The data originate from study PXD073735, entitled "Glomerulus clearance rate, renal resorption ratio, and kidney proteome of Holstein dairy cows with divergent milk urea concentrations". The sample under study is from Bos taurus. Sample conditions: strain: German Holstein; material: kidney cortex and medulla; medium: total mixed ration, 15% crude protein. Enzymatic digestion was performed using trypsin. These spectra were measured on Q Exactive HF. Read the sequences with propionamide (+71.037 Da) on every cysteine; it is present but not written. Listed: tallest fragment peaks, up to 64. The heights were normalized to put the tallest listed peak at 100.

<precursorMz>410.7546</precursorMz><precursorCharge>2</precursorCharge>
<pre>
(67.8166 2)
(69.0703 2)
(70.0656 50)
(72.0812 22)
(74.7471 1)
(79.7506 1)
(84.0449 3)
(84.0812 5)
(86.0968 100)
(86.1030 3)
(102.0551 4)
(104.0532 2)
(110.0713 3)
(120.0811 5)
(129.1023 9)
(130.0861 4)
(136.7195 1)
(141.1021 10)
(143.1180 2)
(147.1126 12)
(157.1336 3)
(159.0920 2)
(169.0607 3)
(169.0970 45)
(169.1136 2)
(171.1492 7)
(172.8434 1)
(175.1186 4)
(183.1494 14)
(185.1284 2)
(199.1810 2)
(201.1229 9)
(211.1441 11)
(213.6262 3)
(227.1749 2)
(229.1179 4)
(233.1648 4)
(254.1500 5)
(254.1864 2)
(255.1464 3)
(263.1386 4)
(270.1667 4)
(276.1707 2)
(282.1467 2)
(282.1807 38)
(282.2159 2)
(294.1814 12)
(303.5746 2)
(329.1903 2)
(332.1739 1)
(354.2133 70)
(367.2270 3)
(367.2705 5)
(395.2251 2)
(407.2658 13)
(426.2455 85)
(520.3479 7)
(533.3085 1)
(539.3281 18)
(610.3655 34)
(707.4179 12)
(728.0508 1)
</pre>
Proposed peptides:
* LPALPGPR - very strong
Modifications: none
Formula: C38H65N11O9
Monoisotopic mass: 819.4967 Da
Error: -2.5 ppm
From protein: Mitochondrial amidoxime reducing component 2 (MTARC2, Q1LZH1)
Peptide ends: one end was not made by the enzyme
Order not shown by the fragments: G6-P7
Fragment ions: 70.07: imm. P, 86.10: imm. L/I, 141.10: int PA-CO, 157.13: int AL-CO, 169.10: int PA, 175.12: y1, 183.15: a2, 185.13: int AL, 211.14: b2, 213.63: y4++, 254.19: a3, 255.15: y2-NH3, 270.17: y5++, 282.18: b3, 329.19: y3, 354.21: y7++, 426.25: y4, 533.31: int PALPGP, 539.33: y5, 610.37: y6, 707.42: y7